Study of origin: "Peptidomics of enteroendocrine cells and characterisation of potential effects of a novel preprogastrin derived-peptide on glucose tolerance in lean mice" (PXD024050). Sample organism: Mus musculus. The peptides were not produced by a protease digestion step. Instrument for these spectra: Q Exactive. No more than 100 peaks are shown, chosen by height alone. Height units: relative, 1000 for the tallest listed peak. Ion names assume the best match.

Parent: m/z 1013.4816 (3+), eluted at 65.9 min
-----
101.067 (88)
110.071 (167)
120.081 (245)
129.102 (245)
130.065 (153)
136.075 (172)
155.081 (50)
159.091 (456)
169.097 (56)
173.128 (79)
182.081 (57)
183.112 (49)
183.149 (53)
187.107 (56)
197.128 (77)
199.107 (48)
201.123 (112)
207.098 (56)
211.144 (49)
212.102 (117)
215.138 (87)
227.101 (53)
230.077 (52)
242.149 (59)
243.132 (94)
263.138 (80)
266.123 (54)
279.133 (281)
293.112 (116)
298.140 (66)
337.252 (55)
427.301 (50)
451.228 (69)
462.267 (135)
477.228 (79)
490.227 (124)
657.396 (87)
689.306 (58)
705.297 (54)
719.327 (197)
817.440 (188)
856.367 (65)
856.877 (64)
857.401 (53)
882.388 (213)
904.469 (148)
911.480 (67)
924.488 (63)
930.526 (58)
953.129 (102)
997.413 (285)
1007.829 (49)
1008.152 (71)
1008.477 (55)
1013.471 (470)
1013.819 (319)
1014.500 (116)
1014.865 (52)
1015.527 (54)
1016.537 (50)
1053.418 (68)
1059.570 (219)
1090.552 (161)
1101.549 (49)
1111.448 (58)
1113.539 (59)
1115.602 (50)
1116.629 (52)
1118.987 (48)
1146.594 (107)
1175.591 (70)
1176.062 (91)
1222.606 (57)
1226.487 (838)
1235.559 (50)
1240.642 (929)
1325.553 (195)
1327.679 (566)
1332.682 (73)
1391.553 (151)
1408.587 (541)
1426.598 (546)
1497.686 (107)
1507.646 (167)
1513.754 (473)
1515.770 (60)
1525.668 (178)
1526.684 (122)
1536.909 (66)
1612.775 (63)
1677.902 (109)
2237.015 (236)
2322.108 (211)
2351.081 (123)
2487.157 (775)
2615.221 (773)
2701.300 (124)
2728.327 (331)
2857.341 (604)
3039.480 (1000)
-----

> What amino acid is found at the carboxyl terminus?
Tyrosine, symbol Y.

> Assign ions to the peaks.
182.081 (y1 +Y); 1015.527 (y8); 1240.642 (y10 +PQ); 1327.679 (y11 +S); 1513.754 (y12 +W); 477.228 (b3 +[Acetyl]-MFR); 719.327 (b5 +NQ); 882.388 (b6 +Y); 997.413 (b7 +D); 1111.448 (b8 +N); 1226.487 (b9 +D); 1325.553 (b10 +V); 1426.598 (b11 +T); 1525.668 (b12 +V); 2237.015 (b18); 2487.157 (b20 +IH); 2615.221 (b21 +Q); 2728.327 (b22 +I); 2857.341 (b23 +E); 293.112 (y2-H2O); 2701.300 (y22-NH3); 1408.587 (b11-H2O); 705.297 (b11-NH3++); 1507.646 (b12-H2O); 1235.559 (b20-NH3++); 1013.471 (prec+++); 173.128 (VT-CO internal); 183.112 (VT-H2O internal); 201.123 (VT internal); 215.138 (IE-CO internal); 230.077 (DN internal); 242.149 (QI internal); 243.132 (IE internal); 266.123 (HQ internal); 110.071 (Imm-H); 120.081 (Imm-F); 136.075 (Imm-Y); 159.091 (Imm-W); 1016.537 (y8 13C); 1526.684 (b12 13C)

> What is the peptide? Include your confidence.
[Acetyl]-MFRNQYDNDVTVWSPQGRIHQIEY (0.99)

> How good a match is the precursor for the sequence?
Error in ppm: +2.9 (calculated m/z 1013.4786).

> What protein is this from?
Proteasome subunit alpha type-1 (Psma1, Q9R1P4), residues 1 to 24.

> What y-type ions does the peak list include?
y1, y8, y10, y11 and y12.